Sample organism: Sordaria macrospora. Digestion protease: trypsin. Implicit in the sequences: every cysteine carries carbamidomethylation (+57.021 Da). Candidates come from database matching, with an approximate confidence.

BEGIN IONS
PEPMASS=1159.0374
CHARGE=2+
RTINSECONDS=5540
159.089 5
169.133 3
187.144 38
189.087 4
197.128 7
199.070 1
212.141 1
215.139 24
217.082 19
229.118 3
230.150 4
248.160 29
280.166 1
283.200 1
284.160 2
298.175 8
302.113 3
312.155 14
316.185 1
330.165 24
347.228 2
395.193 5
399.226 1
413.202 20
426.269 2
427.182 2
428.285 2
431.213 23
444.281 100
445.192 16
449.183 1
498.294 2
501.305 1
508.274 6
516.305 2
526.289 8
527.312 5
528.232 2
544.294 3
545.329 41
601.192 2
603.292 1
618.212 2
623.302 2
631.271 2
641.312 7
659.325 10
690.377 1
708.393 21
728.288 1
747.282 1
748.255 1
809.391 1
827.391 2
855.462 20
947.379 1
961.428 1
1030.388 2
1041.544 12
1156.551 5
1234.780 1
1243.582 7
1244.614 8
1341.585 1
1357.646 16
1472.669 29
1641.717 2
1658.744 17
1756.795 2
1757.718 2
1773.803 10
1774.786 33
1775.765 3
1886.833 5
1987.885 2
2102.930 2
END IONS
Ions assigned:
248.160: y2 +TK
347.228: y3 +V
444.281: y4 +P
545.329: y5 +T
708.393: y6 +Y
855.462: y7 +F
1041.544: y8 +W
1357.646: y11 +NSD
1472.669: y12 +D
1658.744: y13 +W
1987.885: y16 +TLD
2102.930: y17 +D
215.139: b2 +TI
330.165: b3 +D
431.213: b4 +T
544.294: b5 +L
659.325: b6 +D
230.150: y2-H2O
426.269: y4-H2O
527.312: y5-H2O
690.377: y6-H2O
1641.717: y13-NH3
197.128: b2-H2O
312.155: b3-H2O
413.202: b4-H2O
526.289: b5-H2O
641.312: b6-H2O
827.391: b7-H2O
187.144: a2
516.305: a5
189.087: internal DT-CO
199.070: internal DT-H2O
217.082: internal DT
229.118: internal ID
280.166: internal TPV-H2O
298.175: internal TPV
302.113: internal DW
399.226: internal TPVT
445.192: internal DTLD
449.183: internal DWF
159.089: imm(W)
Peptide call: TIDTLDWDNSDWFYTPVTK (prob. 99%)
Modifications: none
Molecular formula: C107H149N23O35
Precursor error: +0.7 ppm
Intensity explained: 82%
Bond coverage: 14 of 18
Taxon: Sordaria macrospora
Order taken from the database: T1-I2, N9-D11, T18-K19